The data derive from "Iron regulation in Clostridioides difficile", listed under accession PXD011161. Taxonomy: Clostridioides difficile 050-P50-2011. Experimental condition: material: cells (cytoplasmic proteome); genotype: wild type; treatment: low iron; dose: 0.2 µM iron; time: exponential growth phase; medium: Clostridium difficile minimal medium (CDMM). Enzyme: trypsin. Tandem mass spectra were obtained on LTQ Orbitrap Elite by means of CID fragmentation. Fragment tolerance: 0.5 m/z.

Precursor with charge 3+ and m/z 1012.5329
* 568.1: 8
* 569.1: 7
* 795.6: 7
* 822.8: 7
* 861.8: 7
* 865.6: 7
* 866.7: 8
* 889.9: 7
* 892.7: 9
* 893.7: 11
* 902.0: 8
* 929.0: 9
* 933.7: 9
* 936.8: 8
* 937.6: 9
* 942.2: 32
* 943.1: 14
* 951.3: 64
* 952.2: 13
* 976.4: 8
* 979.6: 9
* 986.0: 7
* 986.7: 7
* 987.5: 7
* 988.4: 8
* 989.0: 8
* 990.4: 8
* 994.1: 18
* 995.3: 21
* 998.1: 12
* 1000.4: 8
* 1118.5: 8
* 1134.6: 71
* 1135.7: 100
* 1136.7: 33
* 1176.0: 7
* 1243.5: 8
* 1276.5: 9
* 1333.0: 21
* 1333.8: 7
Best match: TGVLN[Deamidated]TTDIESDKVTLNVPATAVYQGISK, probability 20% / TGVLNTTDIESDKVTLN[Deamidated]VPATAVYQGISK, probability 15% / TGVLNTTDIESDKVTLNVPATAVYQ[Deamidated]GISK, probability 10% / other, probability 55%
The doubt is over which residue is modified.
Measured neutral mass: 3034.577 Da
Assigned peaks, assuming the first:
y11++ 568.1
y8 865.6
b17++ 902.0
b18++ 951.3
y11 1134.6
y25++ 1333.0